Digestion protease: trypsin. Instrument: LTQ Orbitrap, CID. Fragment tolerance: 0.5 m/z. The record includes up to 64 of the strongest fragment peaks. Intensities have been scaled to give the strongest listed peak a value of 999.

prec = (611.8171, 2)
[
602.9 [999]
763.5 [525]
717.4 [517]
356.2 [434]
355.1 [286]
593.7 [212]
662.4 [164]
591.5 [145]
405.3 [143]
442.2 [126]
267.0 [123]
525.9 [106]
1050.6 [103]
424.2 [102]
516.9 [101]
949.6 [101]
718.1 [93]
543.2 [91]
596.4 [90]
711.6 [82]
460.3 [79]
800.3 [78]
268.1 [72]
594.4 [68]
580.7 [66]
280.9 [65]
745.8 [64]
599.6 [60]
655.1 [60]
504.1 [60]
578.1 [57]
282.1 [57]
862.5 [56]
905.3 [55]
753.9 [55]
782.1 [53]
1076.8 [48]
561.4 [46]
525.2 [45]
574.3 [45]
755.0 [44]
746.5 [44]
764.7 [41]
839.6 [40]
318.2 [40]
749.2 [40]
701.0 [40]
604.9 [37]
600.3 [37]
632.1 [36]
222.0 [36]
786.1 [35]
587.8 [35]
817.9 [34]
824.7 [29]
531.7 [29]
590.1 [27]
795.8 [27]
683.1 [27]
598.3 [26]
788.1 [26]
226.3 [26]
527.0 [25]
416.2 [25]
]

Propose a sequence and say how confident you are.
TATSVTASVSGNK
Chance of being right: 0.99

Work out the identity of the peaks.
{"318.2": "y3+", "405.3": "y4+", "442.2": "b5-H2O+", "460.3": "b5+", "516.9": "y11-H2O++", "525.9": "y11++", "574.3": "y6-NH3+", "591.5": "y6+", "602.9": "parent-H2O++", "662.4": "y7+", "746.5": "y8-NH3+", "763.5": "y8+", "862.5": "y9+", "949.6": "y10+", "1050.6": "y11+"}